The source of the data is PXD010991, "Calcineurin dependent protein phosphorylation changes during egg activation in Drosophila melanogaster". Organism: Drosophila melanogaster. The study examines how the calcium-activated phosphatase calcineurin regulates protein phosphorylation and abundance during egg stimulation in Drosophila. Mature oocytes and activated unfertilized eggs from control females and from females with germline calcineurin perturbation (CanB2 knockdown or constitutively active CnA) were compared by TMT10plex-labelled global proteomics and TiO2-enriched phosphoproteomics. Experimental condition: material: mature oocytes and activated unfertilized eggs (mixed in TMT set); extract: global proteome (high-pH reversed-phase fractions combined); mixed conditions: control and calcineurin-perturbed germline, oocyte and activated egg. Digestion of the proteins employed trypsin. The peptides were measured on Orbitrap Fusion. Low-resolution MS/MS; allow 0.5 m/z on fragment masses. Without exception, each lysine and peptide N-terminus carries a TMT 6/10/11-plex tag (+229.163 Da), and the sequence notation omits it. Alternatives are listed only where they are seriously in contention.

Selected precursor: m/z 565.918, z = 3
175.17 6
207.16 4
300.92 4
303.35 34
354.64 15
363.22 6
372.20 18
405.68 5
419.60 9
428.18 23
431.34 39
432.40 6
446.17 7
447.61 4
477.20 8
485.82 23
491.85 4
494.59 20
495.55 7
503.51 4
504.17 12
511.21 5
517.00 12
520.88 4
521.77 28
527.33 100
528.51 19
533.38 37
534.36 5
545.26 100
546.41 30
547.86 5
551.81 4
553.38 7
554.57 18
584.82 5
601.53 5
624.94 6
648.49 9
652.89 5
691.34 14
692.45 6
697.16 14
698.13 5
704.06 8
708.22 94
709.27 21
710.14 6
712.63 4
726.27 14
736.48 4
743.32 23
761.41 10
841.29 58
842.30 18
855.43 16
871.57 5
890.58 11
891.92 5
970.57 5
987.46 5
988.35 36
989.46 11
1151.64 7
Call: GGGS(ph)GTDFYNQQR
Posterior probability: 0.99
Chemical formula: C65[13C]4H104N20[15N]O27P; Share of listed intensity explained: 66%; Bonds covered: 7 of 12; Source protein: Trailer hitch, isoform H (tral, M9PF20); Position in protein: 288-300; Protein's organism: Drosophila melanogaster; Measured neutral mass: 1694.732 Da
Fragment assignments:
y1+: 175.17
y2+: 303.35
y3+: 431.34
y4+: 545.26
y5+: 708.22
y6+: 855.43
y6++: 428.18
b6+: 726.27
b7+: 841.29
b8+: 988.35
b8++: 494.59
b11++: 697.16
b12++: 761.41
y5-NH3+: 691.34
b7-H3PO4+: 743.32
b7-H3PO4++: 372.20
y5++ or b6-H2O++: 354.64
y7-NH3++ or y7-H2O++: 477.20
y7++ or b8-H2O++: 485.82
b11-H3PO4++ or y10++: 648.49
parent-H3PO4+++: 533.38
y3+ 13C: 432.40
y4+ 13C: 546.41
y5-NH3+ 13C: 692.45
y5+ 13C: 709.27
b7+ 13C: 842.30
b8+ 13C: 989.46